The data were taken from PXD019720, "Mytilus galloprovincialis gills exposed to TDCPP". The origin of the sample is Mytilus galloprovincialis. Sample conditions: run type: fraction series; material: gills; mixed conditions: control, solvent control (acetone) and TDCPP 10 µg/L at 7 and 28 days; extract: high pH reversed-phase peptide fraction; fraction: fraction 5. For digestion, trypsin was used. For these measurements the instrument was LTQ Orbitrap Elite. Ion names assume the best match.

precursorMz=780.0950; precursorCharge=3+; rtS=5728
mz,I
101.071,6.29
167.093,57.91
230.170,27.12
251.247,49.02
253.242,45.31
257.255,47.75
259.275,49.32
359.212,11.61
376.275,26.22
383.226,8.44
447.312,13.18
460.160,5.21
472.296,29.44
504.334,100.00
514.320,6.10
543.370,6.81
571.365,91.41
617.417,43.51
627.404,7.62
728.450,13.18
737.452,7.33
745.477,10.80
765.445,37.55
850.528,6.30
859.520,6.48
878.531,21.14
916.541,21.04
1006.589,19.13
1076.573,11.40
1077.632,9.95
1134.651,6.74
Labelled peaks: 376.275 y1, 447.312 y2, 504.334 y3, 617.417 y4, 745.477 y5, 859.520 y6, 916.541 y7, 1076.573 y8, 359.212 b1, 472.296 b2, 571.365 b3, 765.445 b4, 383.226 b4^2+, 878.531 b5, 1006.589 b6, 1077.632 b7, 1134.651 b8, 728.450 y5-NH3, 543.370 a3, 737.452 a4, 850.528 a5, 460.160 int(QC[Carbamidomethyl]GN), 101.071 immonium Q, 230.170 intact tag
Proposed sequence: [TMT6plex]-EIVH[Carbamidomethyl]LQAGQC[Carbamidomethyl]GNQIGAK[TMT6plex] - 0.45; or [TMT6plex]-EIVH[Carbamidomethyl]IQAGQC[Carbamidomethyl]GNQIGAK[TMT6plex] - 0.45
Leucine and isoleucine cannot be told apart here.